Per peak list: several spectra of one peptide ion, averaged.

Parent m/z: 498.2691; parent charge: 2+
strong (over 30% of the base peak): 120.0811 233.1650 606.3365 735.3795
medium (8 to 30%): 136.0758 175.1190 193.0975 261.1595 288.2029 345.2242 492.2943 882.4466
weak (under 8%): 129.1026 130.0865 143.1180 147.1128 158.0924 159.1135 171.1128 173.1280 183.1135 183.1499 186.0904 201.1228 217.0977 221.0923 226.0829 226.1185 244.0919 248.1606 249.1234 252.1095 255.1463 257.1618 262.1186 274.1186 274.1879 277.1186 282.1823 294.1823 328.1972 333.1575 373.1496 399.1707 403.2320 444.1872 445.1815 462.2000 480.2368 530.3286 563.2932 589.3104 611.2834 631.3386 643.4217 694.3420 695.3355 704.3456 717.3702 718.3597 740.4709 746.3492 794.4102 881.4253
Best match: LFENFAVR
Estimated probability: 99%
Next best: none in contention
PTMs: none | Matched intensity: 71% | Bonds covered: 7 of 7 | Protein match: 33 kDa chaperonin (hslO, P0A6Y5) | Location: 11-18 | Taxon: Escherichia coli
Assigned peaks: 120.08 = imm F | 143.12 = internal-AV-CO | 158.09 = y1-NH3 | 171.11 = internal-AV | 175.12 = y1 | 226.08 = internal-EN-H2O | 233.17 = a2 | 244.09 = internal-EN | 249.12 = internal-FE-CO | 257.16 = y2-NH3 | 261.16 = b2 | 262.12 = internal-NF | 274.19 = y2 | 277.12 = internal-FE | 328.20 = y3-NH3 | 333.16 = internal-NFA | 345.22 = y3 | 462.20 = internal-ENFA | 492.29 = y4 | 589.31 = y5-NH3 | 606.34 = y5 | 704.35 = b6-H2O | 717.37 = y6-H2O | 735.38 = y6 | 882.45 = y7

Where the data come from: In terms of species, the sample is from Escherichia coli. These are HCD spectra.